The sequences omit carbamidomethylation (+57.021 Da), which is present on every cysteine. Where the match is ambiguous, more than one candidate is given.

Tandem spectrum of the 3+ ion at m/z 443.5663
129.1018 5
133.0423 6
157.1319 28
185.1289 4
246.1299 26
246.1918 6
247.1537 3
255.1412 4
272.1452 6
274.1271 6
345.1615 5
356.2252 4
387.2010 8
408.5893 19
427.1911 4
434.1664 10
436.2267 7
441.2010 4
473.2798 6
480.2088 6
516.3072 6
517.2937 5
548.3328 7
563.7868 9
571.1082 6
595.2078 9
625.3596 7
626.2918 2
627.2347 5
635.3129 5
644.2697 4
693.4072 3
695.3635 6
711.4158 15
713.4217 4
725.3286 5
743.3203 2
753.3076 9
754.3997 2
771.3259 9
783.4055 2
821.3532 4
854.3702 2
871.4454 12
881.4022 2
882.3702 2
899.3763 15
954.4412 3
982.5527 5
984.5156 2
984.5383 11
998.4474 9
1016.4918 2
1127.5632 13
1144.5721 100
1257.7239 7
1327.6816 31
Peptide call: AICLCHTVQVK [fairly confident, 90%]
Chemical formula: C56H97N17O16S2; Theoretical neutral mass: 1327.6741 Da; Mass error: +2.3 ppm; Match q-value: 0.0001; Precursor neutral mass: 1327.677 Da; Stretches of unproven order: A1-I2, H6-K11
Peak labels:
y1-H2O	129.1018
imm. C(cam)	133.0423
a2	157.1319
b2	185.1289
b3	345.1615
y7^2	436.2267
y9-H2O^2	563.7868
y6-H2O	693.4072
y6	711.4158
y7	871.4454
y8	984.5383
y9	1144.5721

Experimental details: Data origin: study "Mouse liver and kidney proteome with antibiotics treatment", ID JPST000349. Origin (species): Mus musculus. The study asks how dysbiosis (altered gut flora, for example after antibiotic treatment) changes protein levels in mouse liver and kidney, focusing on drug-metabolizing enzymes and transporters relevant to pharmacokinetics. Experimental condition: material: kidney. The proteins had been digested by trypsin. The experiment used TripleTOF 5600 as its mass spectrometer.